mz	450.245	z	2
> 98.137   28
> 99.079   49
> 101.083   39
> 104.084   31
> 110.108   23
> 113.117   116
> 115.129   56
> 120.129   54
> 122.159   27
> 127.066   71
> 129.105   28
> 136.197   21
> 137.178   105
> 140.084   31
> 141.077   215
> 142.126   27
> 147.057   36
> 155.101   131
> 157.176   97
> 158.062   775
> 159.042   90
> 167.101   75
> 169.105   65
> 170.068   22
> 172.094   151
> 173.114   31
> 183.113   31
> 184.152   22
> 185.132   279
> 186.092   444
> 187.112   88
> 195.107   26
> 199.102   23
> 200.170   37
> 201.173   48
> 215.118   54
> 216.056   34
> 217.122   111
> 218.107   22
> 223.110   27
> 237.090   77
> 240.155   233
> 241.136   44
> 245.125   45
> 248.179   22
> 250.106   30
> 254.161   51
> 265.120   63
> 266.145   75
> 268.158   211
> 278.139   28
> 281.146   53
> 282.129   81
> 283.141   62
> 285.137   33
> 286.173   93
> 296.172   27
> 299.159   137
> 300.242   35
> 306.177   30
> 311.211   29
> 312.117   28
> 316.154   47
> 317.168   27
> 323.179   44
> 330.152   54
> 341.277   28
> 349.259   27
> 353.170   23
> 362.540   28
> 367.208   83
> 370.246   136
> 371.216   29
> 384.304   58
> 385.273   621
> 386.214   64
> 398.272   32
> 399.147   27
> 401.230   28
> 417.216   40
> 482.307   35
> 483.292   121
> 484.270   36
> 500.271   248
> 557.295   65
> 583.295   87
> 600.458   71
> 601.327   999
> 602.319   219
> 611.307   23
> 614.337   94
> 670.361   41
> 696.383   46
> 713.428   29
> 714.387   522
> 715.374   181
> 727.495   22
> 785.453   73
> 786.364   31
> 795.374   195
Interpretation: NAITDVTR[Label:13C(6)15N(4)]
Assignment confidence: 99%
Modifications: a heavy SILAC label on R8 | Explained intensity: 34% | Protein: Exportin-7 (XPO7, Q9UIA9) | Location: 132-139 | Organism: Homo sapiens | Neutral mass: 898.475 Da | Order not fixed by the main ion series: D5-V6
Ion assignments: {"185.13": "y1", "186.09": "b2", "268.16": "y2-H2O", "286.17": "y2", "316.15": "int TDV", "500.27": "y4", "583.30": "y5-H2O", "601.33": "y5", "614.34": "b6", "696.38": "y6-H2O", "714.39": "y6", "715.37": "b7", "785.45": "y7"}

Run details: Organism of origin: Homo sapiens. The experiment used Orbitrap Fusion as its mass spectrometer.